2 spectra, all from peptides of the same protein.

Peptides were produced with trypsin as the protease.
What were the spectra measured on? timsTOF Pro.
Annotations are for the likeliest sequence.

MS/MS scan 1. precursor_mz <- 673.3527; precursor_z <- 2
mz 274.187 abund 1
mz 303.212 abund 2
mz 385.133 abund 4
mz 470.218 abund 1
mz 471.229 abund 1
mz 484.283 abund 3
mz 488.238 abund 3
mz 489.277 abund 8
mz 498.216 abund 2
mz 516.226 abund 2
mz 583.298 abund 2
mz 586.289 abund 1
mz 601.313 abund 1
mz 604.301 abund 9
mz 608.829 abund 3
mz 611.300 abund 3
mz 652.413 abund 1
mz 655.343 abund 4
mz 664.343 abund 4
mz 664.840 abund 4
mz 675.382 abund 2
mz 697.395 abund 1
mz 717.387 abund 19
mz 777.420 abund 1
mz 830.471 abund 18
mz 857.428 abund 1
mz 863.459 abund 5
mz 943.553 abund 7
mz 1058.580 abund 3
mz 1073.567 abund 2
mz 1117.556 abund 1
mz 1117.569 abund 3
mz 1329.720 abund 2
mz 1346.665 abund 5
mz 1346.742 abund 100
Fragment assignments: 303.212 (y2 +KR) | 489.277 (y4 +GE) | 604.301 (y5 +D) | 717.387 (y6 +L) | 830.471 (y7 +L) | 943.553 (y8 +L) | 1058.580 (y9 +D) | 608.829 (y11 2+ +GT) | 516.226 (b5) | 857.428 (b8 +LLD) | 586.289 (b11 2+ +GEK) | 385.133 (b4-H2O) | 498.216 (b5-H2O) | 611.300 (b6-H2O) | 664.343 (p-H2O 2+) | 664.840 (p-NH3 2+)
Leading candidate: EGTDLLLDGEKR
Confidence: 0.99
Close rivals: none

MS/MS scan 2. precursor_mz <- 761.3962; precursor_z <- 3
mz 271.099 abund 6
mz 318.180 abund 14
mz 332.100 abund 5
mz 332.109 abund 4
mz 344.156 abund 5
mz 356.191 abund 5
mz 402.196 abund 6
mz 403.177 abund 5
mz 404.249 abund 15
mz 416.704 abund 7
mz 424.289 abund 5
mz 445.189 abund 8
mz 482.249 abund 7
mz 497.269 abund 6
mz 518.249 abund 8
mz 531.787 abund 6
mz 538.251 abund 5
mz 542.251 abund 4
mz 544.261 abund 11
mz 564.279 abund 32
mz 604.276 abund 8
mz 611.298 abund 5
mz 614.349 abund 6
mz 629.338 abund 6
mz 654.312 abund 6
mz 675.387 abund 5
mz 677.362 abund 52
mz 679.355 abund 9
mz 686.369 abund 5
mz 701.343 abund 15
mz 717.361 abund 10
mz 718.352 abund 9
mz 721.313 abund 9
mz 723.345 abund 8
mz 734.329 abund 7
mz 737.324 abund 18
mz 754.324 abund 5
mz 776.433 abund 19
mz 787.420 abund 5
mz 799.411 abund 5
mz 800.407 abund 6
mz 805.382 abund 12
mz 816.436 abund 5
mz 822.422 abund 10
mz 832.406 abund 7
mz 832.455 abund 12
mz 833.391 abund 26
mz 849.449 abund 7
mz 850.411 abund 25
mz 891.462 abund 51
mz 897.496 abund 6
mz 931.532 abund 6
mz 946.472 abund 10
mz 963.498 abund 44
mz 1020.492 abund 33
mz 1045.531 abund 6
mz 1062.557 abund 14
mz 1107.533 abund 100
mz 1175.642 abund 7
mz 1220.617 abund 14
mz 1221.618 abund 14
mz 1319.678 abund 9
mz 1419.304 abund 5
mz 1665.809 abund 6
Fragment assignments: 404.249 (y4) | 564.279 (y5 +C[Carbamidomethyl]) | 677.362 (y6 +L) | 776.433 (y7 +V) | 891.462 (y8 +D) | 1020.492 (y9 +E) | 1107.533 (y10 +S) | 1220.617 (y11 +I) | 1319.678 (y12 +V) | 318.180 (b3 +VFA) | 737.324 (b7) | 850.411 (b8 +L) | 963.498 (b9 +I) | 1062.557 (b10 +V) | 1175.642 (b11 +I) | 518.249 (b5-H2O) | 832.406 (b8-H2O) | 833.391 (b8-NH3) | 946.472 (b9-NH3) | 1045.531 (b10-NH3) | 332.109 (int(SED)) | 402.196 (int(SNSL)) | 445.189 (int(ISED)) | 1221.618 (y11 isotope)
Leading candidate: VFAMSNSLIVISEDVLC[Carbamidomethyl]SAVK
Confidence: 0.99
Close rivals: none

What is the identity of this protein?
Complement C3 (LOC115208541, A0A674BNZ7, Salmo trutta).